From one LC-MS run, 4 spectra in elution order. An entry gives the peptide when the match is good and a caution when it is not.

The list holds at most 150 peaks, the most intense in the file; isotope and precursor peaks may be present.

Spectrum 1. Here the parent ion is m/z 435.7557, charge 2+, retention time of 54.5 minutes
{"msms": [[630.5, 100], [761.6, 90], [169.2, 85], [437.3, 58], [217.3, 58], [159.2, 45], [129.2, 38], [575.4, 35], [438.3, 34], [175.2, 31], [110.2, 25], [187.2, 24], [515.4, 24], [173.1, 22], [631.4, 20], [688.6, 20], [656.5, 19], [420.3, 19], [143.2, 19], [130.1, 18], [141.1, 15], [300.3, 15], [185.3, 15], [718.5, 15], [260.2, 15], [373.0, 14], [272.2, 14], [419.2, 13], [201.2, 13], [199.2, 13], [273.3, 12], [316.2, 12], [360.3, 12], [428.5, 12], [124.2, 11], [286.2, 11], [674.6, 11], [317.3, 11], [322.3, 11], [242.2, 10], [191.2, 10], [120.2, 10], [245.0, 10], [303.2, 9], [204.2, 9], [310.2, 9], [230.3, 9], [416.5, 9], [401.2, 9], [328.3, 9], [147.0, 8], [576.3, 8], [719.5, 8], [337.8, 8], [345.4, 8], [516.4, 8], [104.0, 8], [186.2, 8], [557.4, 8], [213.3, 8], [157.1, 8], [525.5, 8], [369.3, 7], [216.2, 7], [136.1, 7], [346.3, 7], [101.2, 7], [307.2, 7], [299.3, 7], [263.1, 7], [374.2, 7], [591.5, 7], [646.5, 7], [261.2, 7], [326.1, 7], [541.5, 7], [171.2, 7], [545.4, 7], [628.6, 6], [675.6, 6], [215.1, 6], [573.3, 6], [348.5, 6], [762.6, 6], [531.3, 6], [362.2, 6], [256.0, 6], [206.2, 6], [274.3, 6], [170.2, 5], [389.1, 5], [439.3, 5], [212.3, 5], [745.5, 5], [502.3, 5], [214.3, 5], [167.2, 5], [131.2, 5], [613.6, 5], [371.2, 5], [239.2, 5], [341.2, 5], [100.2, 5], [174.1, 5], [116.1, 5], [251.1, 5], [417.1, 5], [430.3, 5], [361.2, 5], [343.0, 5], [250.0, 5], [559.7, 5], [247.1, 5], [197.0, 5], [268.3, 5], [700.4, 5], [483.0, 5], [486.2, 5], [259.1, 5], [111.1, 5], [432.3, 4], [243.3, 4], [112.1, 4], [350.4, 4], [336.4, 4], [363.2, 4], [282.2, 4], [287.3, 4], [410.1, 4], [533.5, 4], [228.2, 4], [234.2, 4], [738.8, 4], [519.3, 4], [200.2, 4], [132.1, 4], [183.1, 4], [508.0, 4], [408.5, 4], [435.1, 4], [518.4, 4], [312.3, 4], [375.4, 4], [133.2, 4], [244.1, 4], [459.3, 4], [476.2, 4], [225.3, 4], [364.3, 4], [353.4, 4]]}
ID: no peptide assigned

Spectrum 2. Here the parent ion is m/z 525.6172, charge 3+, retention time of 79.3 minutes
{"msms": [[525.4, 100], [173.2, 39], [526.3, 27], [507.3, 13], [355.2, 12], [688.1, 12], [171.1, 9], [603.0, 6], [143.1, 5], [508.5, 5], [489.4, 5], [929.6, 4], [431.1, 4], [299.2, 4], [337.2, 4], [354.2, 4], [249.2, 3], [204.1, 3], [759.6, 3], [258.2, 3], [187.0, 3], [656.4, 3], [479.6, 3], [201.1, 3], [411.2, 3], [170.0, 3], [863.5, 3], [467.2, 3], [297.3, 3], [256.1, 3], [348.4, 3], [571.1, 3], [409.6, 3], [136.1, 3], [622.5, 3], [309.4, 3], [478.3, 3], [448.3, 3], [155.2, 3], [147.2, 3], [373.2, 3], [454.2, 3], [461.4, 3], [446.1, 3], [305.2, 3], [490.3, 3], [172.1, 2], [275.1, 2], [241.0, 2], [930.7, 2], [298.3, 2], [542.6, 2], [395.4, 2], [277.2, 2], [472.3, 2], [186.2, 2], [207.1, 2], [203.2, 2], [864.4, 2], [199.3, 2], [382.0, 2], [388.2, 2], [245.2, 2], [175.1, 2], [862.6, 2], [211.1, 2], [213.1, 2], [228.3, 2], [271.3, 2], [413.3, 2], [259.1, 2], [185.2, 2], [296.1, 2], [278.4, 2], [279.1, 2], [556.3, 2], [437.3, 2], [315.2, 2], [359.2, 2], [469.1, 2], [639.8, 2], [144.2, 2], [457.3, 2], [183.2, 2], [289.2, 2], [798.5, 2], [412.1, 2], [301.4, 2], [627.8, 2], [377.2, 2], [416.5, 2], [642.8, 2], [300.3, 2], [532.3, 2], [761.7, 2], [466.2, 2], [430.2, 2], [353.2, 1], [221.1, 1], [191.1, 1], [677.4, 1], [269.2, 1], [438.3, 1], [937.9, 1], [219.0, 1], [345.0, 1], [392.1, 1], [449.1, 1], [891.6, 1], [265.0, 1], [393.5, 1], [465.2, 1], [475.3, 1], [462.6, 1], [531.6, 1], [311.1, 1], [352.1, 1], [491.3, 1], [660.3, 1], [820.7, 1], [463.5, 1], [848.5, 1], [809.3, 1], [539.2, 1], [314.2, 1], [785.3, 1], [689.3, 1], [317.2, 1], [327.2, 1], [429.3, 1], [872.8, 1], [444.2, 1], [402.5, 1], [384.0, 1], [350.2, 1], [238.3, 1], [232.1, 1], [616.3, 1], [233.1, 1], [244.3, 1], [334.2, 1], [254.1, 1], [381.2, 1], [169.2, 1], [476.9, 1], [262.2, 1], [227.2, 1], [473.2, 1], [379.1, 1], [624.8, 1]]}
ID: SIGLGAM(ox)GLHSFLAGK - good
Matched intensity: 16%; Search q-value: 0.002; From protein: Ribonucleoside-diphosphate reductase (DR_B0108, Q9RZL7); Protein's organism: Deinococcus radiodurans; Stretches of unproven order: S1-I2, G5-M7, G8-L9, H10-A14
Ions assigned: y1 at 147.2, a2 at 173.2, b2 at 201.1, y2 at 204.1, b3 at 258.2, y12++ at 603.0, y14++ at 688.1, y7 at 759.6, y9 at 929.6, y9 isotope at 930.7

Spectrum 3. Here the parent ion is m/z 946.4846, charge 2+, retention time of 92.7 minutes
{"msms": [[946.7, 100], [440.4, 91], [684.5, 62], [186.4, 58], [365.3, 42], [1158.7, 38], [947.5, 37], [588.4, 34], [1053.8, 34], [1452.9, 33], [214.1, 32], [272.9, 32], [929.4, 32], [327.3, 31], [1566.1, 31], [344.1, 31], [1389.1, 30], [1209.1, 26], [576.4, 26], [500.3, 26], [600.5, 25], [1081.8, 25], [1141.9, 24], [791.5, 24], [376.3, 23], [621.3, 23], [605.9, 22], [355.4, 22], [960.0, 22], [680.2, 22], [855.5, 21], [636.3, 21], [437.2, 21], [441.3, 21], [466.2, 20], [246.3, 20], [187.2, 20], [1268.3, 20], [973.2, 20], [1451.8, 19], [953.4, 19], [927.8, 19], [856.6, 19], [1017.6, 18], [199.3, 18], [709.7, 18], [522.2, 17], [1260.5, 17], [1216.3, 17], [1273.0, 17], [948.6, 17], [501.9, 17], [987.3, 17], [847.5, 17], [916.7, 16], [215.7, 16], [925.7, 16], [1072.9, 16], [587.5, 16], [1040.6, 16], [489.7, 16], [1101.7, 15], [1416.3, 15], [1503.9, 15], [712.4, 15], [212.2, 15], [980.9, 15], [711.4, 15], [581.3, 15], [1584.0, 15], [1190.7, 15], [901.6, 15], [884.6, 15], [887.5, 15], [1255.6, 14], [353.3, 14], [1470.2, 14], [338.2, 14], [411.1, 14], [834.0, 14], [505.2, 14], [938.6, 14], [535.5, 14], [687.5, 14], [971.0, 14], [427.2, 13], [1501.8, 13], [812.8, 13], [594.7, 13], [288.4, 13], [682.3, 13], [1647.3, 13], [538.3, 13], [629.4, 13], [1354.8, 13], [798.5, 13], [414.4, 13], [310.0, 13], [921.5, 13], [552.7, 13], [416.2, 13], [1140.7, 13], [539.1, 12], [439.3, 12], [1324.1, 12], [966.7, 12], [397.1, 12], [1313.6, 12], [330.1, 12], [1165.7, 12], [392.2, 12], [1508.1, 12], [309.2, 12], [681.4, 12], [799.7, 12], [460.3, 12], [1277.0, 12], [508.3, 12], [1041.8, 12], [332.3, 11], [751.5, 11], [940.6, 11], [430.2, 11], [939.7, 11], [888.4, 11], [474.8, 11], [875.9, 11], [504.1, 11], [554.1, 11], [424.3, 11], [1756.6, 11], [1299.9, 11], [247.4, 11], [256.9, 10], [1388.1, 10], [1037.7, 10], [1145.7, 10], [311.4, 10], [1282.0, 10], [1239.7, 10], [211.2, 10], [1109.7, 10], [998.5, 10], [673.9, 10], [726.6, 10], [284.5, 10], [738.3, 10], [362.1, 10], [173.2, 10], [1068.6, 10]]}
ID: NVINPSSVILSGEM(ox)M(ox)LR - speculative
Ions assigned: a2 at 186.4, b2 at 214.1, y2 at 288.4, b3-H2O at 309.2, b3 at 327.3, b4-NH3 at 424.3, b5 at 538.3, a7 at 684.5, y5 at 711.4, b7 at 712.4, y13++ at 726.6, y7 at 855.5, b10 at 1037.7, y9 at 1081.8, y12 at 1354.8, y13 at 1451.8, y14 at 1566.1

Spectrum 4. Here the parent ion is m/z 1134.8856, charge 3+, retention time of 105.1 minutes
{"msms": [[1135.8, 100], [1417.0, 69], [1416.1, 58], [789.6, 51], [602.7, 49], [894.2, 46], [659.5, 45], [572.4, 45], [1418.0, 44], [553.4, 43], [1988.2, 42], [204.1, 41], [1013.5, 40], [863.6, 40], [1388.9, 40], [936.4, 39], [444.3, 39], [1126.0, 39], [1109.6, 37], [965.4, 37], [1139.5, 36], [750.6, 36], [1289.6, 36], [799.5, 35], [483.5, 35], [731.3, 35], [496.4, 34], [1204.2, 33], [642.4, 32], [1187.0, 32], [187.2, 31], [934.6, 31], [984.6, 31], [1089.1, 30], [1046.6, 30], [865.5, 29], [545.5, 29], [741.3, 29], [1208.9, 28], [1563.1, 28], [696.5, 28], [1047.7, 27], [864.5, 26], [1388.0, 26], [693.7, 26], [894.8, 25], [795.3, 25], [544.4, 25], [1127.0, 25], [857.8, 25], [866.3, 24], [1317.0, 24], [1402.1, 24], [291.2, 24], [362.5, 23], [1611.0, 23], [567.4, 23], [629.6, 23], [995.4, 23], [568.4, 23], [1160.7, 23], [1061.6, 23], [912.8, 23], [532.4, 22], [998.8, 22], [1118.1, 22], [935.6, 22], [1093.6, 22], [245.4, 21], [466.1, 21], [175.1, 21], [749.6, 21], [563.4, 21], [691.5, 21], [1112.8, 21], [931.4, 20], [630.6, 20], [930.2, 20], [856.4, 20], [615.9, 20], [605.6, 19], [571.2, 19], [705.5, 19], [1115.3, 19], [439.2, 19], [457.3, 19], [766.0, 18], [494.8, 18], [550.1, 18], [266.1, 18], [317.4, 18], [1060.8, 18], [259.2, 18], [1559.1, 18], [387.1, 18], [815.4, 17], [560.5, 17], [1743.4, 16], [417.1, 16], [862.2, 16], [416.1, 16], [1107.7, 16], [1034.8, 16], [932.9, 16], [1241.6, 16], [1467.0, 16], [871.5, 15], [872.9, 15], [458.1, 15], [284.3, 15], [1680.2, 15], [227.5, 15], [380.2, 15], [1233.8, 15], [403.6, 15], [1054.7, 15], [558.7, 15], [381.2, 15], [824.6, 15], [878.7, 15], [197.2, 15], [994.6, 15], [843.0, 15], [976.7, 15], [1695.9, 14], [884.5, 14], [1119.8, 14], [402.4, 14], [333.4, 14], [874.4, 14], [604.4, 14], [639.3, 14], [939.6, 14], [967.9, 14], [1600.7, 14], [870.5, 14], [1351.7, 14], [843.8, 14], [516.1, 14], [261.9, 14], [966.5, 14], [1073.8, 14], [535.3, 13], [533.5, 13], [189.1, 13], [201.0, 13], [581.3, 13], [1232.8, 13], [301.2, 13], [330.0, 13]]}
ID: LREGDEVVSM(ox)ALVPGNDEEGELLAISEC(cam)GLGK - good
Matched intensity: 13%; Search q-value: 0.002; From protein: DNA gyrase subunit A (gyrA, Q9RT53); Protein's organism: Deinococcus radiodurans; Stretches of unproven order: L1-D5, E6-V7, V8-V13, P14-G20, S26-G29, G31-K32
Ions assigned: y2 at 204.1, y3 at 317.4, b5 at 571.2, y7 at 750.6, b7 at 799.5, y8 at 863.6, y8 isotope at 864.5, y9 at 934.6, y9 isotope at 935.6, y19++ at 994.6, y11 at 1160.7, y12 at 1289.6, y27++ at 1417.0, b30++ at 1600.7, y19 at 1988.2

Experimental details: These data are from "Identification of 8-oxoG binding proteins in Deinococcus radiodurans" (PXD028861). The specimen is from Deinococcus radiodurans R1 = ATCC 13939 = DSM 20539. The study searches for proteins in Deinococcus radiodurans that preferentially bind RNA carrying the oxidative lesion 8-oxoG. Whole-cell lysates were pulled down with biotinylated RNA oligonucleotides carrying 8-oxoG or unmodified guanine, and the bound proteins were identified by LC-MS/MS and compared between the two baits. Recorded for this sample: strain: R1 (ATCC 13939); material: whole-cell lysate; genotype: wild type; treatment: 8-oxoG-modified RNA bait; medium: TGY; time: harvested at OD600 0.8; extract: RNA affinity pull-down eluate. Digested with trypsin. Acquired with HCD fragmentation. Expect fragment mass errors of up to 0.5 m/z.